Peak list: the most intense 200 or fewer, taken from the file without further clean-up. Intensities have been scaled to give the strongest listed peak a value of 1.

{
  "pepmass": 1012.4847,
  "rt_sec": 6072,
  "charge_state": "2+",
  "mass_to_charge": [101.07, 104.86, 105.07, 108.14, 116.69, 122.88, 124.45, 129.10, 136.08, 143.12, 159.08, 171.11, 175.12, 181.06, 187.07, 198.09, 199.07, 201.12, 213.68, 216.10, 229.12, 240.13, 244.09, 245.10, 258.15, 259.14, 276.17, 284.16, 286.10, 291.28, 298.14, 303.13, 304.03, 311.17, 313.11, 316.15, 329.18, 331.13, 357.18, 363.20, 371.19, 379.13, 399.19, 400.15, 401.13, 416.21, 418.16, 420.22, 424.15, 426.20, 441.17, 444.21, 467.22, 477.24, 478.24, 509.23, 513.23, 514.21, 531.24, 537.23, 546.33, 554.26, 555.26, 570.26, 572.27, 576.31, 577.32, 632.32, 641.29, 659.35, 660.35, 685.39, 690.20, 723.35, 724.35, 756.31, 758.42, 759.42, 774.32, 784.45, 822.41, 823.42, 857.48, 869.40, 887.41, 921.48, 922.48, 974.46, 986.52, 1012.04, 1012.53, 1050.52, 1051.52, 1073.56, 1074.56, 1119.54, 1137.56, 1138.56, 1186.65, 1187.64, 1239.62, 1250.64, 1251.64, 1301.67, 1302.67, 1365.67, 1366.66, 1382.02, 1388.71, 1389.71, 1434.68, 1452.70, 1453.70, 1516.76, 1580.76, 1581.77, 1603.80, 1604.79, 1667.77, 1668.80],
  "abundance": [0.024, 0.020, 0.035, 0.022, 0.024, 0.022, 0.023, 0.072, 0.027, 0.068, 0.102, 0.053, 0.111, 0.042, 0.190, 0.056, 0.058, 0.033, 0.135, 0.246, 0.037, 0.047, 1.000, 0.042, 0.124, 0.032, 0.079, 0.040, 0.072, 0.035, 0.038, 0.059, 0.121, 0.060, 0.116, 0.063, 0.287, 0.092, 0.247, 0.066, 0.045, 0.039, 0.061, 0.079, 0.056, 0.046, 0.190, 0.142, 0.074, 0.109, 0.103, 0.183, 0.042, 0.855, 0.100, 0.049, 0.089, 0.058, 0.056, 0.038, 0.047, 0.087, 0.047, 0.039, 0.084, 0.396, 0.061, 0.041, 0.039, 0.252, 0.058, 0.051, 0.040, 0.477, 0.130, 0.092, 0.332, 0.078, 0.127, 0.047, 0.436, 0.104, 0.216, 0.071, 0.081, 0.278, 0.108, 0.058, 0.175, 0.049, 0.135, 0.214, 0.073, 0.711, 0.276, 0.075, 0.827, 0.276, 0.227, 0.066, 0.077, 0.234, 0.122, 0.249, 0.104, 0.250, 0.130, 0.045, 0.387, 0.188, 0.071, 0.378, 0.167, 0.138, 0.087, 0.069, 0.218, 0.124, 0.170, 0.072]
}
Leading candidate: DAGLSQSDISEVVM[+15.9949]VGGSTR, very high, 99%
Modifications: oxidation on M14
Molecular formula: C81H138N24O34S
Theoretical neutral mass: 2022.9528 Da
Mass error: +1.0 ppm
Source protein: Chaperone protein DnaK (dnaK, A0AAI8MM49)
Location: 320-339
Taxon: Helicobacter cinaedi
Measured neutral mass: 2022.955 Da
Order taken from the database: D1-A2
Labelled peaks:
- y1, 175.12
- y2, 276.17
- y3, 363.20
- y4, 420.22
- y5, 477.24
- y6, 576.31
- y7, 723.35
- y8, 822.41
- y9, 921.48
- y10, 1050.52
- y11, 1137.56
- y12, 1250.64
- y13, 1365.67
- y14, 1452.70
- y15, 1580.76
- b2, 187.07
- b3, 244.09
- b4, 357.18
- b5, 444.21
- b6, 572.27
- b8, 774.32
- b9, 887.41
- y2-NH3, 259.14
- y7-CH4SO, 659.35
- y8-CH4SO, 758.42
- y10-CH4SO, 986.52
- y11-CH4SO, 1073.56
- y12-CH4SO, 1186.65
- y13-CH4SO, 1301.67
- y14-CH4SO, 1388.71
- y14-H2O, 1434.68
- y15-CH4SO, 1516.76
- y16-CH4SO, 1603.80
- b5-H2O, 426.20
- b6-H2O, 554.26
- b7-H2O, 641.29
- b8-H2O, 756.31
- b9-H2O, 869.40
- a2, 159.08
- a3, 216.10
- a4, 329.18
- a5, 416.21
- internal-GL-CO, 143.12
- internal-GL, 171.11
- internal-LS, 201.12
- internal-DI, 229.12
- internal-GLS-H2O, 240.13
- internal-GLS, 258.15
- internal-SQS, 303.13
- internal-QSD-H2O, 313.11
- internal-QSD, 331.13
- internal-SQSD, 418.16
- Imm-Q, 101.07
- b3 isotope, 245.10
- y5 isotope, 478.24
- b6-H2O isotope, 555.26
- y7-CH4SO isotope, 660.35
- y7 isotope, 724.35
- y8-CH4SO isotope, 759.42
- y8 isotope, 823.42
- y10 isotope, 1051.52
- y11-CH4SO isotope, 1074.56
- y11 isotope, 1138.56
- y12 isotope, 1251.64
- y13-CH4SO isotope, 1302.67
- y13 isotope, 1366.66
- y14-CH4SO isotope, 1389.71
- y14 isotope, 1453.70
- y15 isotope, 1581.77

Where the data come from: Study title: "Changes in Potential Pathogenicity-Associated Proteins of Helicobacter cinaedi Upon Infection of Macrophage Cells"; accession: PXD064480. Organism: Helicobacter cinaedi CCUG 18818 = ATCC BAA-847. Conditions of this sample: strain: ATCC BAA-847. Proteins were digested with trypsin. Which instrument? Q Exactive HF.